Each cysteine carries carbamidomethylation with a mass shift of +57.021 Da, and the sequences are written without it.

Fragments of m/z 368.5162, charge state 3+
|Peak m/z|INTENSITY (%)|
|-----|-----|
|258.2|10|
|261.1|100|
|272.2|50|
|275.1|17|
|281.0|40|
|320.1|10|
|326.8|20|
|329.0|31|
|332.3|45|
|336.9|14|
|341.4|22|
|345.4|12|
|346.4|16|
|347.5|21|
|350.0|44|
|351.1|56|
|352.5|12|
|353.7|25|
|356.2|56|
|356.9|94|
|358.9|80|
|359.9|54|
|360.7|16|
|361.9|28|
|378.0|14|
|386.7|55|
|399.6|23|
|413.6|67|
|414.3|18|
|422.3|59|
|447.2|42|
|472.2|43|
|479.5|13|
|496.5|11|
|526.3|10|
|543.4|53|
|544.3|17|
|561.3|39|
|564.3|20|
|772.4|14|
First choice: KLDDANDAGGK - 99%
Elemental formula: C44H74N14O19
Cleavages seen: 5 of 10
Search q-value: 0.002
Protein: DNA topoisomerase 2-beta (TOP2B, Q02880)
Position in protein: 461-471
Protein's organism: Homo sapiens
Specificity: one end was not made by the enzyme
Stretches of unproven order: K1-D4, G9-K11
Annotation: y(3) 261.1, b(8)^2 422.3, b(7)^2 386.7, b(5) 543.4, b(5)^2 272.2, y(4) 332.3, b(4) 472.2, y(5) 447.2, y(6)^2 281.0, y(6) 561.3, b(6)^2 or a(3) 329.0, b(5) M+1 544.3, b(7) 772.4, b(10)^2 or y(10)-18^2 479.5

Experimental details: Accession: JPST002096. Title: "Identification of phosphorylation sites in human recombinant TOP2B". Sample: Homo sapiens. Recorded for this sample: strain: HEK293 (protein source); material: recombinant deubiquitinated TOP2B protein, gel band; method: nano C18 LC-MS/MS, LTQ-Orbitrap Velos Pro, CID top-10. Digestion was done with trypsin. The data were collected using CID fragmentation. Low-resolution MS/MS; allow 0.5 m/z on fragment masses.